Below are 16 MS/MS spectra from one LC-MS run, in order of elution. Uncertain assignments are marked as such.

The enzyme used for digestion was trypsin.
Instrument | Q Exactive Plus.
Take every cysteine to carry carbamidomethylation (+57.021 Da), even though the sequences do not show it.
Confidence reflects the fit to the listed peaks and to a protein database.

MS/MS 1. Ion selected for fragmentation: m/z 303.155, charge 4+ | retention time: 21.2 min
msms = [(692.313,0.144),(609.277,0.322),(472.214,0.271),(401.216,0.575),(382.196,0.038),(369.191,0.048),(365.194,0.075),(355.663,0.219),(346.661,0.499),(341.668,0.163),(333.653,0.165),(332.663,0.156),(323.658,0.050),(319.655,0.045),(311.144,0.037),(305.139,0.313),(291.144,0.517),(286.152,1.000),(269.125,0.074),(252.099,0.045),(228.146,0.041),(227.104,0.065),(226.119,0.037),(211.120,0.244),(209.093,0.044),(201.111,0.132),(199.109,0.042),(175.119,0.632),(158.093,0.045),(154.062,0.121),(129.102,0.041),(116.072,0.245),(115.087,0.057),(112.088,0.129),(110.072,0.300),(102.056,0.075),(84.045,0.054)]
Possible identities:
#1 AREDHTVPER	0.99
Peak identities: 286.15 -> y2-H2O; 175.12 -> y1; 401.22 -> y3; 346.66 -> b6-H2O^2; 609.28 -> b5; 305.14 -> b5^2; 110.07 -> imm(H); 472.21 -> b4; 211.12 -> b2-NH3; 355.66 -> b6^2; 692.31 -> b6-H2O; 201.11 -> y3^2; 112.09 -> imm(R-NH3); 102.06 -> imm(E); 227.10 -> PE internal; 84.05 -> imm(E-H2O); 158.09 -> y1-NH3; 209.09 -> PE-H2O internal; 199.11 -> PE-CO internal; 228.15 -> b2

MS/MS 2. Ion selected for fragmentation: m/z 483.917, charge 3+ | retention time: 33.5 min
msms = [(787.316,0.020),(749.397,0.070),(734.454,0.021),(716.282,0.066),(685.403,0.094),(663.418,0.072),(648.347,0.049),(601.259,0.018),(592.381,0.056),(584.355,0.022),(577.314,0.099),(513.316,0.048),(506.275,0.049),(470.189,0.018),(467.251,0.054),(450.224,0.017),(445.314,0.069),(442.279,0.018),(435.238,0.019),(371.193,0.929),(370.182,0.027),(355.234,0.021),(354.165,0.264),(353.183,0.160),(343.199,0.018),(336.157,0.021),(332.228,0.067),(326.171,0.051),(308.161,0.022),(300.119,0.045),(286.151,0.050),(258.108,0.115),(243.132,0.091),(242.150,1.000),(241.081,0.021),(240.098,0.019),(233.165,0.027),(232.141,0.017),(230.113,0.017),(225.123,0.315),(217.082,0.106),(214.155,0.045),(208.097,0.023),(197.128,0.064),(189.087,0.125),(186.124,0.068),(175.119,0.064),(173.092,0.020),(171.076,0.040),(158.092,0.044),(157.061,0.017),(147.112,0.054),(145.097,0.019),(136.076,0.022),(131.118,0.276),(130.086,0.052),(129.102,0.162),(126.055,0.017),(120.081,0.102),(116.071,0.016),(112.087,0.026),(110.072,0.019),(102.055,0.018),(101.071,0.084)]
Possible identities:
#1 KEDNNDAAFIGKK	0.90
Peak identities: 129.10 -> y1-H2O; 120.08 -> imm(F); 663.42 -> y6; 445.31 -> y4; 332.23 -> y3; 716.28 -> b6; 592.38 -> y5; 147.11 -> y1; 130.09 -> y1-NH3; 734.45 -> y7; 787.32 -> b7; 601.26 -> b5; 470.19 -> b4-NH3; 102.06 -> imm(E)

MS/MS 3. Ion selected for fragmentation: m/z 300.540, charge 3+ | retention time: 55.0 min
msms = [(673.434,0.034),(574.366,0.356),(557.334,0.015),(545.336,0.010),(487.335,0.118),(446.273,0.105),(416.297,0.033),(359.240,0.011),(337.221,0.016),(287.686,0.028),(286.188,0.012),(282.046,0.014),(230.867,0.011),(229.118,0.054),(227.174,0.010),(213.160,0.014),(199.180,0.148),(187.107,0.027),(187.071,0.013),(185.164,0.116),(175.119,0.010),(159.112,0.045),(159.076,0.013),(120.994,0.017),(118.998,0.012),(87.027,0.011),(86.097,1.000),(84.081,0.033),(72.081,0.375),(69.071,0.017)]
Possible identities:
#1 LIVSALRK	0.95
Peak identities: 86.10 -> imm(L/I); 72.08 -> imm(V); 574.37 -> y5; 199.18 -> a2; 487.34 -> y4; 185.16 -> IV-CO internal; 159.11 -> VS-CO internal; 673.43 -> y6; 416.30 -> y3; 84.08 -> imm(K-NH3); 287.69 -> y5^2; 187.11 -> VS internal; 337.22 -> y6^2; 557.33 -> y5-NH3; 213.16 -> IV internal; 159.08 -> SA internal; 286.19 -> y2-NH3; 227.17 -> b2

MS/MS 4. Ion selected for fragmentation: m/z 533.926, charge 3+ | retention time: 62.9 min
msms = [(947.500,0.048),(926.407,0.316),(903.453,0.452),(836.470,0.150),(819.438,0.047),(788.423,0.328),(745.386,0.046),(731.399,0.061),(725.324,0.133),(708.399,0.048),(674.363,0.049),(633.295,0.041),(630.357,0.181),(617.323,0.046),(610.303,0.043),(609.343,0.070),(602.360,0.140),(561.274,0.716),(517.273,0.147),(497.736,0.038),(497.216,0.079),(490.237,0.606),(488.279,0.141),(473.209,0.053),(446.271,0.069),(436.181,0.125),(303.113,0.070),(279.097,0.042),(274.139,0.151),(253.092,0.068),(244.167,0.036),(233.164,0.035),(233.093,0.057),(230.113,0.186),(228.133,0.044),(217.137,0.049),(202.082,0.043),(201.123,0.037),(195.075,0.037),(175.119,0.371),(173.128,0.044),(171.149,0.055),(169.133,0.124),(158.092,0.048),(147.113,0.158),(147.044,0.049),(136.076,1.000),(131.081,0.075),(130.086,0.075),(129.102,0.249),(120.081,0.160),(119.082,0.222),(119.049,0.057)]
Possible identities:
#1 LMDHIDSNLASNNR	0.90
Peak identities: 561.27 -> y5; 490.24 -> y4; 175.12 -> y1; 926.41 -> b8; 725.32 -> b6; 497.22 -> b4; 473.21 -> y4-NH3; 217.14 -> a2; 674.36 -> y6; 158.09 -> y1-NH3; 610.30 -> b5

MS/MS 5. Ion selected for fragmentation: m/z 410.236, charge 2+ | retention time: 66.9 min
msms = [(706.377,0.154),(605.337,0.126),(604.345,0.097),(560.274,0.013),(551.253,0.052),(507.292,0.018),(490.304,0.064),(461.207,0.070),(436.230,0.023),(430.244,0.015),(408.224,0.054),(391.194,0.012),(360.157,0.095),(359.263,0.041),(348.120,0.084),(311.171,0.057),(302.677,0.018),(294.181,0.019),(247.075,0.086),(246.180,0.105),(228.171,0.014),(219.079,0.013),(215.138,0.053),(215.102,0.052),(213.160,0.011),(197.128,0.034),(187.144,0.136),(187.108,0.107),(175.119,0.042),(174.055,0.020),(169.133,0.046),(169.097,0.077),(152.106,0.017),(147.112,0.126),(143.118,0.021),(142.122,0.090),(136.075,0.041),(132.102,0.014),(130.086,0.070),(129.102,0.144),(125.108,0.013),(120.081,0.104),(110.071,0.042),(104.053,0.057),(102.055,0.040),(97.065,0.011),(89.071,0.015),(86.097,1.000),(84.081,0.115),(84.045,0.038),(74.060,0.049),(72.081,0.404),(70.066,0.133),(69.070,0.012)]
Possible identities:
#1 LTDMLVK	0.99
Peak identities: 86.10 -> imm(L/I); 72.08 -> imm(V); 706.38 -> y6; 129.10 -> y1-H2O; 187.14 -> a2; 147.11 -> y1; 605.34 -> y5; 84.08 -> imm(K-NH3); 246.18 -> y2; 360.16 -> DML internal; 247.08 -> DM internal; 348.12 -> TDM internal; 461.21 -> b4; 130.09 -> y1-NH3; 490.30 -> y4; 104.05 -> imm(M); 215.14 -> b2; 74.06 -> imm(T); 359.26 -> y3; 197.13 -> b2-H2O; 228.17 -> y2-H2O; 219.08 -> DM-CO internal; 213.16 -> LV internal

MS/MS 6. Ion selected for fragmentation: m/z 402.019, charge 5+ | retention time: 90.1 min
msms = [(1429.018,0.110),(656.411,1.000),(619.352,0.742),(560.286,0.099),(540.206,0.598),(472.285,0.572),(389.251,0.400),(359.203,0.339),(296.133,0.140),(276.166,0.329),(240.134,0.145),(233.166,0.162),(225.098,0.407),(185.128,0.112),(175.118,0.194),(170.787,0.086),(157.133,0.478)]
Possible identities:
#1 SHAEDLGNLEGVKPAVLTR	0.90
Peak identities: 656.41 -> y6; 540.21 -> b5; 225.10 -> b2; 389.25 -> y3; 276.17 -> y2; 175.12 -> y1; 296.13 -> b3

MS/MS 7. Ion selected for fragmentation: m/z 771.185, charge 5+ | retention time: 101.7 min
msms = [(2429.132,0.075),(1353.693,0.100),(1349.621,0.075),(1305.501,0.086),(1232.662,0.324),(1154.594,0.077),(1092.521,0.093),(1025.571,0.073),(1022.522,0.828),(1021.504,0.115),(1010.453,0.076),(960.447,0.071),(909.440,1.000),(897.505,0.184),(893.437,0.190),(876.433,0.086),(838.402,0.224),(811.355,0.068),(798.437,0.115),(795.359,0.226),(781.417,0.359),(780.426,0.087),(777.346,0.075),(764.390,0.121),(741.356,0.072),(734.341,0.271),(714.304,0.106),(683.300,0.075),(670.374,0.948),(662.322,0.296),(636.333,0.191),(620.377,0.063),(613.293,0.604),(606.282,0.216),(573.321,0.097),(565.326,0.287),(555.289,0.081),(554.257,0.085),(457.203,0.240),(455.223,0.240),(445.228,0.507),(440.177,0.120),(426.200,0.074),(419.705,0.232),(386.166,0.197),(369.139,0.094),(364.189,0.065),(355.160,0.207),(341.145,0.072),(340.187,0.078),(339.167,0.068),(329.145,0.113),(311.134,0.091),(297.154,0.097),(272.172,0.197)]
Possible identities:
#1 KGSPDQPQALPLPEQAQEQAQEQAQEQVQPKPLES	0.90
Peak identities: 909.44 -> b9; 670.37 -> y6; 1022.52 -> b10; 613.29 -> b6; 445.23 -> y4; 781.42 -> y7-NH3; 1232.66 -> b12; 457.20 -> EQAQ internal; 455.22 -> b9^2; 419.71 -> b8^2; 838.40 -> b8; 355.16 -> PEQ internal; 386.17 -> QEQ internal; 636.33 -> PLPEQA internal; 897.51 -> y8; 798.44 -> y7; 329.15 -> EQA internal; 1353.69 -> y12; 573.32 -> y5; 297.15 -> PQA internal; 311.13 -> EQA-H2O internal; 780.43 -> y7-H2O; 554.26 -> PEQAQ internal; 340.19 -> LPE internal; 1154.59 -> y10; 683.30 -> PEQAQE internal; 426.20 -> PEQA internal; 1025.57 -> y9; 341.15 -> PDQ internal; 620.38 -> PQALPL internal

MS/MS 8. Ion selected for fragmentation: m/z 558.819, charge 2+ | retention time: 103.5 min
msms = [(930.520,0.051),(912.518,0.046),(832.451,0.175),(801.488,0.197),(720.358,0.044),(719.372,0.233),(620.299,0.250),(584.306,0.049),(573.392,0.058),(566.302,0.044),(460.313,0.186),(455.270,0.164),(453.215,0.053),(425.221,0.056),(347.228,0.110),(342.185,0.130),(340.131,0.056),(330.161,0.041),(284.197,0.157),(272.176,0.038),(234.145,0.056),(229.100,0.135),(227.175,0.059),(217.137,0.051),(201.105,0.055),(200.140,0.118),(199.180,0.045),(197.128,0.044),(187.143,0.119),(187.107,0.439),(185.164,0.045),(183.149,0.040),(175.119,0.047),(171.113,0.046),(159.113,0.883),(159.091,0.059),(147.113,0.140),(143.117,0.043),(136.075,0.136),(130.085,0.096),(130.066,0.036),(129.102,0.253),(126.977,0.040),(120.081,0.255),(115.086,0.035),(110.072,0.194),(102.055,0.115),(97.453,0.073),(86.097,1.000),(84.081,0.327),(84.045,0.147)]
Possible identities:
#1 SVEPMIILSK	0.99
Peak identities: 86.10 -> imm(L/I); 159.11 -> a2; 187.11 -> b2; 84.08 -> imm(K-NH3); 129.10 -> y1-H2O; 801.49 -> y7; 460.31 -> y4; 455.27 -> PMII internal; 84.05 -> imm(E-H2O); 147.11 -> y1; 229.10 -> PM internal; 342.19 -> PMI internal; 102.06 -> imm(E); 347.23 -> y3; 130.09 -> y1-NH3; 227.18 -> II internal; 573.39 -> y5; 234.15 -> y2; 201.11 -> PM-CO internal; 930.52 -> y8; 912.52 -> y8-H2O; 199.18 -> II-CO internal

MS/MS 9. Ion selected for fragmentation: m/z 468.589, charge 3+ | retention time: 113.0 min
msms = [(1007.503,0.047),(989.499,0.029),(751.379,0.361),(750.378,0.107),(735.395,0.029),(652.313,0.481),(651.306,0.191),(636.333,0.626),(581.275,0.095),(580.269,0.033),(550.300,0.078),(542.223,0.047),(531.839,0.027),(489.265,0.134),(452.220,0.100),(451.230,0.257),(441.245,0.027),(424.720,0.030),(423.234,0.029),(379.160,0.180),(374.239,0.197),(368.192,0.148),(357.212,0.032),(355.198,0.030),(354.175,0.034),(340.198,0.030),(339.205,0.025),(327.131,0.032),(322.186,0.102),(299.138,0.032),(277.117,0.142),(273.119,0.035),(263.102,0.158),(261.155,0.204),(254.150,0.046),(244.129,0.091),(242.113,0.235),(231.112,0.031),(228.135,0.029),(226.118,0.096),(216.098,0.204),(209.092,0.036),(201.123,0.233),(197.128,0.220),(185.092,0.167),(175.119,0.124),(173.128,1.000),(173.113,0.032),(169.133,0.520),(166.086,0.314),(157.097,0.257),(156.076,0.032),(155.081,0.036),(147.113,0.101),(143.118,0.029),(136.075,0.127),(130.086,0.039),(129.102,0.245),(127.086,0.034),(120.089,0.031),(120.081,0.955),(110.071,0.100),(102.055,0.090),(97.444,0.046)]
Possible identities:
#1 SLPVGNTVFDLNK	0.99
Peak identities: 173.13 -> a2; 120.08 -> imm(F); 636.33 -> y5; 129.10 -> y1-H2O; 201.12 -> b2; 261.16 -> y2; 374.24 -> y3; 368.19 -> PVGN internal; 489.27 -> y4; 147.11 -> y1; 244.13 -> y2-NH3; 550.30 -> b6-H2O; 254.15 -> PVG internal; 130.09 -> y1-NH3; 273.12 -> GNT internal; 357.21 -> y3-NH3; 989.50 -> y9-H2O; 735.40 -> y6

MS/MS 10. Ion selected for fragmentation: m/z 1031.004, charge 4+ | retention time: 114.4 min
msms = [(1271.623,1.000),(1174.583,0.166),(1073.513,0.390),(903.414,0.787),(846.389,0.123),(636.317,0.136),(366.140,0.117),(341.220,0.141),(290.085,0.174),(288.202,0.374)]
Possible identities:
#1 IIACASYKPSKEESTSGSSHAVMDISLPTGIGANEEDLR	0.60
Peak identities: 1271.62 -> y12; 903.41 -> y8; 1073.51 -> y10; 288.20 -> y2; 1174.58 -> y11; 636.32 -> y12^2; 846.39 -> y7

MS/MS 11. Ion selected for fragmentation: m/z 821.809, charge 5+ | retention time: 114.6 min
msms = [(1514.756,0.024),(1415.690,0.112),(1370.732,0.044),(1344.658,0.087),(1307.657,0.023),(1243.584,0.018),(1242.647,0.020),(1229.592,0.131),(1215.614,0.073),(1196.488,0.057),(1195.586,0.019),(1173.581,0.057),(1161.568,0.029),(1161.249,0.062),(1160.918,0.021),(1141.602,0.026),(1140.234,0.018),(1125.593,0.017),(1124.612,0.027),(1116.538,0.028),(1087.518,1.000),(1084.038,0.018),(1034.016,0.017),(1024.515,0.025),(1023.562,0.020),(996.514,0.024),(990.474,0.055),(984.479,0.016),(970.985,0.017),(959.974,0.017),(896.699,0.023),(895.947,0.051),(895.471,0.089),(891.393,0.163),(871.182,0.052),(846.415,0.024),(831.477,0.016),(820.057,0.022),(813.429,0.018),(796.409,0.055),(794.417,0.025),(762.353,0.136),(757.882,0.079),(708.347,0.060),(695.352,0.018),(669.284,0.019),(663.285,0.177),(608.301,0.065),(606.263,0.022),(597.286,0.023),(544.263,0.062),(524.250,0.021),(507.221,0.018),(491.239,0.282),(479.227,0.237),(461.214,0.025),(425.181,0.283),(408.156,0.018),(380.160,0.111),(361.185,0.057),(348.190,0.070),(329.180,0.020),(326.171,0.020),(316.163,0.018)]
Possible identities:
#1 YNFVTPLTHM[+15.9949]VVTKPEGQEQFQVAEKPVEVGDGMQR	0.90
Peak identities: 1087.52 -> y10; 425.18 -> b3; 491.24 -> y4; 663.29 -> y6; 891.39 -> y8; 762.35 -> y7; 1229.59 -> y22^2; 1415.69 -> y13; 1344.66 -> y12; 757.88 -> y14^2; 1215.61 -> y11; 348.19 -> FVT internal; 608.30 -> y11^2; 544.26 -> y10^2; 1161.25 -> y31^3 M+1; 708.35 -> y13^2; 361.19 -> NFV internal; 990.47 -> y9; 1116.54 -> y20^2; 1514.76 -> y14; 597.29 -> PVEVGD internal; 820.06 -> y22^3; 606.26 -> y5; 1160.92 -> y31^3; 524.25 -> b4; 326.17 -> PVE internal; 329.18 -> AEK internal; 669.28 -> PEGQEQ internal; 408.16 -> b3-NH3; 695.35 -> PLTHM[+15.9949]V internal; 507.22 -> b4-NH3

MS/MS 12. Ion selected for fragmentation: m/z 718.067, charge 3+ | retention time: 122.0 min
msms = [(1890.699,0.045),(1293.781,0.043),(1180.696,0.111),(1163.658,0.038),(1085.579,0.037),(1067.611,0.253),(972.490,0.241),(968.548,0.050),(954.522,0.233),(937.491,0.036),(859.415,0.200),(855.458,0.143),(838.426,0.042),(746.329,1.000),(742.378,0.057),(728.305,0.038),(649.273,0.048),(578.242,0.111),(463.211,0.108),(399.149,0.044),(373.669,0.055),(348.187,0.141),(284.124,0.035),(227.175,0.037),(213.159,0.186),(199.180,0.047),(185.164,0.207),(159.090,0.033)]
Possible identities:
#1 VILADKAENLIIIPADDGSGK	0.99
Peak identities: 746.33 -> y8; 1067.61 -> b10; 972.49 -> y10; 954.52 -> b9; 185.16 -> a2; 859.42 -> y9; 213.16 -> b2; 348.19 -> y4; 578.24 -> y6; 1180.70 -> b11; 463.21 -> y5; 373.67 -> y8^2; 649.27 -> y7; 199.18 -> IL-CO internal; 399.15 -> PADD internal; 1293.78 -> b12; 1163.66 -> b11-NH3; 1085.58 -> y11; 227.18 -> IL internal; 937.49 -> b9-NH3; 284.12 -> PAD internal

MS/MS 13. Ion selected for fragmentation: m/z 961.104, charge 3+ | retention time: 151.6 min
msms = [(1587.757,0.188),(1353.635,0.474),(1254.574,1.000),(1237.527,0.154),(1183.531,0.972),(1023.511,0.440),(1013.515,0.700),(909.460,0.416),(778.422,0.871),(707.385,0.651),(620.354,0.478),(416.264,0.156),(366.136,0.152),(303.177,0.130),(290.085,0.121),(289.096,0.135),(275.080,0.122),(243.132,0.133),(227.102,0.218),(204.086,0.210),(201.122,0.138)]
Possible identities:
#1 YDKLEDECQISFVACNMASGFLQR	0.90
Peak identities: 1254.57 -> y11; 1183.53 -> y10; 778.42 -> y7; 707.39 -> y6; 620.35 -> y5; 1353.64 -> y12; 1023.51 -> y9; 909.46 -> y8; 1587.76 -> y14; 416.26 -> y3; 1237.53 -> y11-NH3; 201.12 -> IS internal; 289.10 -> CQ internal; 243.13 -> LE internal; 303.18 -> y2; 275.08 -> CN internal

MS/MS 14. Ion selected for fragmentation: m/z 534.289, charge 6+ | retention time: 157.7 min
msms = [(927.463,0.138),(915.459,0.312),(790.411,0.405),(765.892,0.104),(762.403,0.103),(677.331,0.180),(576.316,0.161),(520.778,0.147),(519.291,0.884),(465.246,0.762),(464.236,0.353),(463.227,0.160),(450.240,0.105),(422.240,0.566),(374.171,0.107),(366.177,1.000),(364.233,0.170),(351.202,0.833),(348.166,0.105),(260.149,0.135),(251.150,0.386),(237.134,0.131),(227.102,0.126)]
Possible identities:
#1 DLHVPDLHIPEFQLPHLSHTIEIPAFGK	0.90
Peak identities: 366.18 -> b3; 519.29 -> y5; 351.20 -> y3; 465.25 -> b4; 422.24 -> y4; 790.41 -> b7; 251.15 -> LH internal; 464.24 -> b8^2; 677.33 -> b6; 364.23 -> LHI internal; 576.32 -> PDLHI internal; 463.23 -> PDLH internal; 520.78 -> b9^2; 927.46 -> b8; 260.15 -> y5^2; 237.13 -> HV internal; 227.10 -> PE internal; 374.17 -> PEF internal; 348.17 -> b3-H2O

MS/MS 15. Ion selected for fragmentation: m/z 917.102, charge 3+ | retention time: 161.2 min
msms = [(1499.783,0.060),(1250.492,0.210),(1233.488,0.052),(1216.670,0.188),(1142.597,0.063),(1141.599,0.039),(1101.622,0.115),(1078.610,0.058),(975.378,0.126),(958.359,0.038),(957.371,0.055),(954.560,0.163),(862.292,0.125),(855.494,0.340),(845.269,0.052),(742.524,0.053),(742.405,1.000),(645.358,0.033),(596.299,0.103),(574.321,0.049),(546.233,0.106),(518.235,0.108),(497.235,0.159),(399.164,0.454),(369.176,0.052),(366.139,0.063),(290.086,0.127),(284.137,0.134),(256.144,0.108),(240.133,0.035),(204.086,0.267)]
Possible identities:
#1 SEGDCQNAIFQPWDFVIPAAEQVK	0.90
Peak identities: 742.41 -> y7; 399.16 -> PWD internal; 855.49 -> y8; 1250.49 -> b11; 1216.67 -> y11; 954.56 -> y9; 497.24 -> PAAEQ internal; 284.14 -> PW internal; 975.38 -> b9; 862.29 -> b8; 1101.62 -> y10; 256.14 -> PW-CO internal; 546.23 -> PWDF internal; 596.30 -> PAAEQV internal; 1499.78 -> y13; 957.37 -> b9-H2O; 1233.49 -> b11-NH3; 845.27 -> b8-NH3; 369.18 -> PAAE internal; 574.32 -> y5; 958.36 -> b9-NH3; 240.13 -> PAA internal; 645.36 -> y6

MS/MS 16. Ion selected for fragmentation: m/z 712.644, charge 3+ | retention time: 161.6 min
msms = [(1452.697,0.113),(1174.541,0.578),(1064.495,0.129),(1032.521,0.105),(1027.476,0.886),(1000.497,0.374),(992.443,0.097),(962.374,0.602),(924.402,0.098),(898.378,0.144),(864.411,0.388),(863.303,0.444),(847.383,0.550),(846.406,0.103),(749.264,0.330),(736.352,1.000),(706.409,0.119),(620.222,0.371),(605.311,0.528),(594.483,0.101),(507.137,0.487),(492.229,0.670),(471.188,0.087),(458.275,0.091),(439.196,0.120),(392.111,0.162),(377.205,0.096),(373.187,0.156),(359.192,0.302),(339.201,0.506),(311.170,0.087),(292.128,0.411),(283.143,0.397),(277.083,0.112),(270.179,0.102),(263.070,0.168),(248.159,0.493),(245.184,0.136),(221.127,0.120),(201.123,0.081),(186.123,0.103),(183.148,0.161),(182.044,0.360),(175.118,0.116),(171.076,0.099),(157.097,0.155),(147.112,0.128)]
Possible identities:
#1 DM[+15.9949]EDLENVFYQMIDETK	0.99
Peak identities: 736.35 -> y6; 1027.48 -> y8; 492.23 -> y4; 962.37 -> b8; 1174.54 -> y9; 847.38 -> y7-NH3; 605.31 -> y5; 248.16 -> y2; 507.14 -> b4; 863.30 -> b7; 292.13 -> YQ internal; 864.41 -> y7; 620.22 -> b5; 749.26 -> b6; 359.19 -> y3-H2O; 263.07 -> b2; 392.11 -> b3; 373.19 -> QMI internal; 898.38 -> b8-CH4SO; 147.11 -> y1; 439.20 -> FYQ internal; 277.08 -> M[+15.9949]E internal; 846.41 -> y7-H2O; 377.21 -> y3